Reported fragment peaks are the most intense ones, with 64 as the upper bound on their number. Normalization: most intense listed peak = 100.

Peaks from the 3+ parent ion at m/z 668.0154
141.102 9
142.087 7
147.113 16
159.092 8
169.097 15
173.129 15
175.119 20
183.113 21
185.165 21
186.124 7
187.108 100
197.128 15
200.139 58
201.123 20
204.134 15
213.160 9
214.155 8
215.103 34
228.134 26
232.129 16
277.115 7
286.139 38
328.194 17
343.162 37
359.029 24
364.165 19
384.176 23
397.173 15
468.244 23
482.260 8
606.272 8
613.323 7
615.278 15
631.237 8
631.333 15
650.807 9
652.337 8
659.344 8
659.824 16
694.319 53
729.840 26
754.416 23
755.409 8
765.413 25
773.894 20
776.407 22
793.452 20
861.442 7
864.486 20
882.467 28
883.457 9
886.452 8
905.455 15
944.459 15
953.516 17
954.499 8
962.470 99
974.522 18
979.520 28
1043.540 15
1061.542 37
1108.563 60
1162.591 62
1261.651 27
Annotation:
mz,ion
187.108,a2
962.470,y8
1162.591,y10
286.139,int. IGD
1061.542,y9
343.162,b3
215.103,b2
1261.651,y11
776.407,y6
773.894,y14^2
147.113,y1
944.459,y8-H2O
631.333,y11^2
905.455,y7
1043.540,y9-H2O
Candidate: DVQIGDIVTVGEC[+57.0215]RP[+15.9949]LSK 0.65 / another sequence or form 0.35
Precursor neutral mass: 2001.024 Da

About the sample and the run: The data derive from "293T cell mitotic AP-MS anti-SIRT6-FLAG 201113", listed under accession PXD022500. The sample material stems from Homo sapiens. Experimental condition: strain: HEK293T; material: cells; treatment: paclitaxel (mitotic arrest); time: mitosis; medium: DMEM with 10% fetal bovine serum; extract: anti-FLAG immunoprecipitation, in-gel digest. Protease for the digest: trypsin. Acquisition: HCD on Q Exactive HF.